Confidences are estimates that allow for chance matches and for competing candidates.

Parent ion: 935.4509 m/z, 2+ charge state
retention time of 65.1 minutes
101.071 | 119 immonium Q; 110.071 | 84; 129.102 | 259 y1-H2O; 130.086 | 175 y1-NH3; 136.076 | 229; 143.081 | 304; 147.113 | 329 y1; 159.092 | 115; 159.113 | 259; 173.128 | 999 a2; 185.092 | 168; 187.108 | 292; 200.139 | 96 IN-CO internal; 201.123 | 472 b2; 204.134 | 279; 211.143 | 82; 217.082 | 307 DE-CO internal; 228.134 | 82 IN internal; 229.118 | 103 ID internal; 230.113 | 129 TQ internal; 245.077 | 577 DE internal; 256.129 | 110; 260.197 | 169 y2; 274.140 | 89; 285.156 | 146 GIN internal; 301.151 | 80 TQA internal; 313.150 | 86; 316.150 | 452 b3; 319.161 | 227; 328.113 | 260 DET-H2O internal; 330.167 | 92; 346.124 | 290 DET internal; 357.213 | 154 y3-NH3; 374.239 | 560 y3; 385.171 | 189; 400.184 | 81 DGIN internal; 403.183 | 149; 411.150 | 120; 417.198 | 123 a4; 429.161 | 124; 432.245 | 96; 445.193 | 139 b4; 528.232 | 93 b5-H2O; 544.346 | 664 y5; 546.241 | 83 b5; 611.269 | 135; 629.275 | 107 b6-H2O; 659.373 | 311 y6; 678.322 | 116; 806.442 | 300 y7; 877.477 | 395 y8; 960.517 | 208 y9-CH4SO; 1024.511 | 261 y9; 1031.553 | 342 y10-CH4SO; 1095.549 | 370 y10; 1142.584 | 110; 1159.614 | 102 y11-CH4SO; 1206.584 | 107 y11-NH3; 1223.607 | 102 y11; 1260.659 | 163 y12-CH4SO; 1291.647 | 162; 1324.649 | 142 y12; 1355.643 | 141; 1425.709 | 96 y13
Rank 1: SIDETTQAM[Oxidation]AFDGINLK (confident, 99%)
Theoretical neutral mass: 1868.8826 Da; Precursor error: +2.5 ppm; Explained intensity: 73%; Bonds covered: 14 of 16; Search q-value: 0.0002; From protein: Splicing factor U2AF 50 kDa subunit (U2af50, Q24562); Protein's organism: Drosophila melanogaster

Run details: The sample was obtained from Drosophila melanogaster. The protein sample was treated with trypsin for digestion. The mass spectrometer used was Q Exactive, with HCD as the fragmentation method.